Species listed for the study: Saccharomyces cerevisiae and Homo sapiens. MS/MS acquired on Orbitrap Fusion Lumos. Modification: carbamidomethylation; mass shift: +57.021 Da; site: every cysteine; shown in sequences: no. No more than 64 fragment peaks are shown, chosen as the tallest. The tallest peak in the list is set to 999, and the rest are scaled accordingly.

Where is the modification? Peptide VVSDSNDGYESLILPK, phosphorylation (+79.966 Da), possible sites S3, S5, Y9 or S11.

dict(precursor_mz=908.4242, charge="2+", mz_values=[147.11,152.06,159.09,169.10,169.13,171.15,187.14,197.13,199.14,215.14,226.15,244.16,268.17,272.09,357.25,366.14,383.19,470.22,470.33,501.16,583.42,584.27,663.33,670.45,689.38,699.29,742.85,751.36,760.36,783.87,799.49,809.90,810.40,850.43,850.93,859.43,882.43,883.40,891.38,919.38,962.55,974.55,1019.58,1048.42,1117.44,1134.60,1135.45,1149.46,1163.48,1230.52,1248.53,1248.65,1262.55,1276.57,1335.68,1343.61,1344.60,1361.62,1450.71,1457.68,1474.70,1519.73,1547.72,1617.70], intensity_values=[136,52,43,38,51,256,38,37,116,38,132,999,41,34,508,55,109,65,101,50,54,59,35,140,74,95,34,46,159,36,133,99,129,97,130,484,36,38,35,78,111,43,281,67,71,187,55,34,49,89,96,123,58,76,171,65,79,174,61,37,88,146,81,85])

Site: S3. Peptide: VVS[Phospho]DSNDGYESLILPK. Ion(s) b3 at 366.14, y12 at 1335.68 and y13 at 1450.71: match for S3, no match for S5. y9 at 1019.58, y10 at 1134.60 and y12 at 1335.68 can be explained by S3 but not by Y9. The modification must be on S3, not on S11, to fit y9 at 1019.58, y10 at 1134.60 and y12 at 1335.68.

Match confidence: 0.99
Matched peaks: 244.16 y2, 357.25 y3, 859.43 prec-H3PO4^2, 1019.58 y9, 171.15 a2, 1134.60 y10, 1361.62 b13-H3PO4, 1335.68 y12, 760.36 y14-H3PO4^2, 1519.73 y14-H3PO4, 670.45 y6, 147.11 y1, 799.49 y7, 226.15 y2-H2O, 810.40 y15-H3PO4^2+i, 1248.65 y11, 199.14 b2, 962.55 y8, 383.19 b4-H3PO4, 470.33 y4, 809.90 y15-H3PO4^2, 1248.53 b12-H3PO4, 699.29 b7-H3PO4, 1474.70 b14-H3PO4, 1617.70 y14, 919.38 b9-H3PO4, 1048.42 b10-H3PO4, 470.22 b5-H3PO4, 1450.71 y13, 584.27 b6-H3PO4, 1135.45 b11-H3PO4, 366.14 b3, 583.42 y5, 268.17 b3-H3PO4